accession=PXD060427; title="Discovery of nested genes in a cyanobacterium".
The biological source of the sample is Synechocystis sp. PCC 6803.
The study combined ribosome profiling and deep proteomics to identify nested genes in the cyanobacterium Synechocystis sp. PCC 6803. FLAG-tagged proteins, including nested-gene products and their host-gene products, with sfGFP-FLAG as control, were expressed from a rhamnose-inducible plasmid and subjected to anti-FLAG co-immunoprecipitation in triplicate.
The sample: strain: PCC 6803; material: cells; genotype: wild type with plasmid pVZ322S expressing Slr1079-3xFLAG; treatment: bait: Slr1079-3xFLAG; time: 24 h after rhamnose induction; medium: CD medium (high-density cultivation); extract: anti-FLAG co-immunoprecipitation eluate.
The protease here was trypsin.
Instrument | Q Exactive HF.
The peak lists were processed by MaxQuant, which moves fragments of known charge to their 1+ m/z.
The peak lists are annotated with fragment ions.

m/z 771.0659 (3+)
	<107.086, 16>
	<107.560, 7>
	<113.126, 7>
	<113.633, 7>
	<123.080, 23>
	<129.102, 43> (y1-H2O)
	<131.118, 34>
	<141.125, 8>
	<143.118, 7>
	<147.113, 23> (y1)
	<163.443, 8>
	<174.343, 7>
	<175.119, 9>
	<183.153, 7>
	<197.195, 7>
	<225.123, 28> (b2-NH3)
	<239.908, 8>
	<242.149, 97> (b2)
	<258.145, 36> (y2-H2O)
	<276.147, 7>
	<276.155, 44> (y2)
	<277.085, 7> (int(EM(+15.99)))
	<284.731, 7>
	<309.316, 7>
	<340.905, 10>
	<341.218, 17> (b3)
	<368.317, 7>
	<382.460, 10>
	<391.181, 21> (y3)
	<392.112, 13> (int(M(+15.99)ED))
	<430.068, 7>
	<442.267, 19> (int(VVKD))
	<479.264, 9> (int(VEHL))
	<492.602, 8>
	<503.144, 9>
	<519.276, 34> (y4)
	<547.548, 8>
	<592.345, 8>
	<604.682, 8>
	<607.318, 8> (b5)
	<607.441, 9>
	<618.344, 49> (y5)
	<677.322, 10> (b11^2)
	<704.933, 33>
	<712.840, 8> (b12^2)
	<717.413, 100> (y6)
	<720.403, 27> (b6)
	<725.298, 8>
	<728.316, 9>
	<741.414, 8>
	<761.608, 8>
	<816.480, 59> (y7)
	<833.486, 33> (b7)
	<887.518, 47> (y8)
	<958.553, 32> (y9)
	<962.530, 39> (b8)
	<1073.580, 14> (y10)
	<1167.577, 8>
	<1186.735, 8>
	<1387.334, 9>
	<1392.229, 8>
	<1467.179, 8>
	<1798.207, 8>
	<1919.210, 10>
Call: LQVEHLIEM(+15.99)EDAAVVVKDEK (confident)
Calculated mass: 2310.1777 Da
Matched intensity: 68%
Bonds covered: 16 of 19
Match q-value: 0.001
Protein's organism: Synechocystis sp.
Measured neutral mass: 2310.176 Da
Residues the ladder does not order: L1-Q2, E4-H5, M9-E10